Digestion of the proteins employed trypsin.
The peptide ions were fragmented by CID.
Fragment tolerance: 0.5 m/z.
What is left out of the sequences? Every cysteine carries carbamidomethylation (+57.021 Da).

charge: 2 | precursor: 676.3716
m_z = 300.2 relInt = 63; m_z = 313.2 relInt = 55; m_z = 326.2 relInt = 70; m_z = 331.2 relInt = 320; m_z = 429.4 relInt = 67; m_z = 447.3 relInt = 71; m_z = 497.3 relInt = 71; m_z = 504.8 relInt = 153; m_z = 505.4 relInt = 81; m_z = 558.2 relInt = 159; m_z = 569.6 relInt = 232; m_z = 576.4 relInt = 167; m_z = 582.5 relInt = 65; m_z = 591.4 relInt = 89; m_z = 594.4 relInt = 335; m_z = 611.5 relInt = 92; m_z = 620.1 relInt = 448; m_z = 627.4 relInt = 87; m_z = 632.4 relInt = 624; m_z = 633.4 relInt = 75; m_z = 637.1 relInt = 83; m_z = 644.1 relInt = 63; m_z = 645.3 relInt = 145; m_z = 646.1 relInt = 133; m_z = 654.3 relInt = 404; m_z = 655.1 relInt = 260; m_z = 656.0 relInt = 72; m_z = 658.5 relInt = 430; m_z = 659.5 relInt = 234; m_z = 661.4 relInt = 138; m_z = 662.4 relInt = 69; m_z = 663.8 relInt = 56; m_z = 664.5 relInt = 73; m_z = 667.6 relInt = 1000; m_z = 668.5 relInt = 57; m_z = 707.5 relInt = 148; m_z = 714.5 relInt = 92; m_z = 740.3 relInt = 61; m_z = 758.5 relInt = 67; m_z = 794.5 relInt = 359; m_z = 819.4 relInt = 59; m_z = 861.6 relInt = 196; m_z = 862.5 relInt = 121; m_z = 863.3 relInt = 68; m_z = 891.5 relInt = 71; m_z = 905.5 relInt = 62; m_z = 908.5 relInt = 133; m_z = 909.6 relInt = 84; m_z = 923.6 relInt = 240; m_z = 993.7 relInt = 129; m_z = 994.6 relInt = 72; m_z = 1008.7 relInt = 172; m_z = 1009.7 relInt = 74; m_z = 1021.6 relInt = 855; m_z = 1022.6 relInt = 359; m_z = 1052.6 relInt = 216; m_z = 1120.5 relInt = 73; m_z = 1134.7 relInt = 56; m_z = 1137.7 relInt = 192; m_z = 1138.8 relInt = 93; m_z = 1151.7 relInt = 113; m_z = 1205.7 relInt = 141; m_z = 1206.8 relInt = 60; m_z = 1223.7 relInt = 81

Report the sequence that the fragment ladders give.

The precursor has m/z 676.3716 and charge 2+, which gives a neutral mass of 1350.729 Da.

From a start of water plus a proton (19.018), the y ions read from the C-terminal end:
y ion 331.2: +312.2 = a gap consistent with R + R
y ion 558.2: +227.0 = possibly A + R, or K/Q + V, or L/I + N (order not shown)
y ion 714.5: +156.3 = R
y ion 861.6: +147.1 = F
y ion 1008.7: +147.1 = F
y ion 1137.7: +129.0 = E
End of the y ladder to MH+: 214.0 = possibly D + V, or L/I + T (order not shown)

b ions: N-terminus first, starting mass one proton (1.007):
b ion 794.5: +793.5 = a stretch of undetermined residues
b ion 908.5: +114.0 = N
b ion 1021.6: +113.1 = L/I
b ion 1205.7: +184.1 = possibly A + L/I, or P + S (order not shown)
What is left from the last b ion to MH+ less water: 128.0 = K/Q

Putting the steps together: [gap 214.0]EFFRNL[gap 184.1](K/Q). This is not a full sequence. Any L could be I.

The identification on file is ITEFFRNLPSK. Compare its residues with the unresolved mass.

IT accounts for the 214.0 gap (calc. 214.132).
PS accounts for the 184.1 gap (calc. 184.085).
Whole peptide: calculated 1350.730 Da, measured 1350.729.

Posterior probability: 99%
Fragment matches:
313.2	y3-H2O
326.2	b3-H2O
331.2	y3
504.8	y8++
558.2	y5
569.6	y9++
620.1	y10++
667.6	parent-H2O++
714.5	y6
794.5	b6
861.6	y7
862.5	y7 iso1
891.5	b7-NH3
908.5	b7
909.6	b7 iso1
1008.7	y8
1009.7	y8 iso1
1021.6	b8
1022.6	b8 iso1
1120.5	y9-NH3
1137.7	y9
1138.8	y9 iso1
1205.7	b10
1206.8	b10 iso1